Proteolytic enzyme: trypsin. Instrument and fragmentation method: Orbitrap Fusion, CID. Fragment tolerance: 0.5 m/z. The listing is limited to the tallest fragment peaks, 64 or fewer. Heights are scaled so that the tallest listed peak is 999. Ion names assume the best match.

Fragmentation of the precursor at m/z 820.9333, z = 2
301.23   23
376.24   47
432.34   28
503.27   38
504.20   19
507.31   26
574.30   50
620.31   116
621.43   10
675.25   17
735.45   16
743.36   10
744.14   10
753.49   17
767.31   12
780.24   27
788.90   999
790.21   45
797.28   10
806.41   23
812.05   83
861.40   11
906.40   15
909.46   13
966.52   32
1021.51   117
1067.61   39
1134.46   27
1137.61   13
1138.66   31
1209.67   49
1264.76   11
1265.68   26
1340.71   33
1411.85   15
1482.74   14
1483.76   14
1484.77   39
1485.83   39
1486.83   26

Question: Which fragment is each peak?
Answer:
376.24 y1 +K(tmt)
507.31 y2 +M
620.31 y3 +L
735.45 y4 +D
806.41 y5 +A
966.52 y6 +C(cam)
1067.61 y7 +T
1138.66 y8 +A
1209.67 y9 +A
1340.71 y10 +M
301.23 b1 +(tmt)-A
432.34 b2 +M
503.27 b3 +A
574.30 b4 +A
1021.51 b8
1134.46 b9 +L
1265.68 b10 +M
812.05 p-H2O++
621.43 y3 13C

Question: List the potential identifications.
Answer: (tmt)-AMAATC(cam)ADLMK(tmt)
Reliability: firm, 99%

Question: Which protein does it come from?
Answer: tRNAHis guanylyltransferase (PAPYR_2326, A0ABQ8UR26), residues 57 to 67.

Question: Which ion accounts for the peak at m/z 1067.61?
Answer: The signal at m/z 1067.61 is annotated y7: the last 7 residues (TCADLMK), charge 1+.

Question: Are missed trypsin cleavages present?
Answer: Zero.